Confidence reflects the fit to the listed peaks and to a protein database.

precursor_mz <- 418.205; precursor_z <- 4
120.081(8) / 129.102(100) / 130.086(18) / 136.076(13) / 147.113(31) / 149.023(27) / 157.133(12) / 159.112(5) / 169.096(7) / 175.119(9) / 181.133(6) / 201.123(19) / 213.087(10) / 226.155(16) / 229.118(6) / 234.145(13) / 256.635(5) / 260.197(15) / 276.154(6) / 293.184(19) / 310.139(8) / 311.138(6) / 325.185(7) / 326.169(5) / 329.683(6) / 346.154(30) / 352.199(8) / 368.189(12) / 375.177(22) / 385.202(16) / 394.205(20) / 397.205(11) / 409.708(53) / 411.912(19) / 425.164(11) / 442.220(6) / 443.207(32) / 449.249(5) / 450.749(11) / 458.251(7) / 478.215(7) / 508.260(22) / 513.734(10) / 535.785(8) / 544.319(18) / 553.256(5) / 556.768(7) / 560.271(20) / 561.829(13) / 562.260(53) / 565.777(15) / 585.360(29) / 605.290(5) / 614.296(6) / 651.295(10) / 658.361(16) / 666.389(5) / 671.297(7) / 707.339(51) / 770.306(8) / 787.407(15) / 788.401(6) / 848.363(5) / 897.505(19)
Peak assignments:
147.113	y1+
234.145	y2+
544.319	y5+
658.361	y6+
329.683	y6++
787.407	y7+
394.205	y7++
450.749	y8++
508.260	y9++
565.777	y10++
614.296	y11++
442.220	y12+++
346.154	b3+
443.207	b4+
770.306	b7+
129.102	y1-H2O+
130.086	y1-NH3+
385.202	y7-H2O++
556.768	y10-H2O++
605.290	y11-H2O++
169.096	b2-NH3+
310.139	int(PPD)
425.164	int(PPDD)
Potential peptides:
* KGC[Carbamidomethyl]PPDDIENPRGSK: 99%
Modified residues: carbamidomethylation on C3
Chemical formula: C68H112N22O25S
Theoretical neutral mass: 1668.7890 Da
From protein: Integrin beta-1 (ITGB1, P05556)
Location: 73-87
Taxon: Homo sapiens
Order not shown by the fragments: K1-C3, P11-G13

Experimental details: The sample was obtained from Homo sapiens. The protease used was trypsin. Fragmentation by HCD.